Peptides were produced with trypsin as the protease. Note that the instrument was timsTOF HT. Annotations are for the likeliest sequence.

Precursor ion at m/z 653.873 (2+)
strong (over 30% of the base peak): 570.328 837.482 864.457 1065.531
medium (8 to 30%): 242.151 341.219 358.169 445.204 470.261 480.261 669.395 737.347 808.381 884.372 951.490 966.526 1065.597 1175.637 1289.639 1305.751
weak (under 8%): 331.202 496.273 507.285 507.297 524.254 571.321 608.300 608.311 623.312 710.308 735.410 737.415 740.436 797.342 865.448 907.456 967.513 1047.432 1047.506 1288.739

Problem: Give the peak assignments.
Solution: 331.202 -> y3 +PSK; 570.328 -> y6 +PAA; 669.395 -> y7 +V; 740.436 -> y8 +A; 837.482 -> y9 +P; 966.526 -> y10 +E; 1065.597 -> y11 +V; 242.151 -> b2 +IQ; 341.219 -> b3 +V; 470.261 -> b4 +E; 737.415 -> b7 +PAV; 1175.637 -> y12-H2O; 507.297 -> PAVPAA internal

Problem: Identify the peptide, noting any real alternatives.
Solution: IQVEPAVPAAPSK
Confidence: confident, 99%

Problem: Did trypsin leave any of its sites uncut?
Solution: No missed sites.

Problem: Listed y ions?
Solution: y3, y6, y7, y8, y9, y10 and y11.

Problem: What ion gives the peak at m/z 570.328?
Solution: Ion: y6. m/z: 570.328. Corresponds to the last 6 residues (PAAPSK), charge 1+.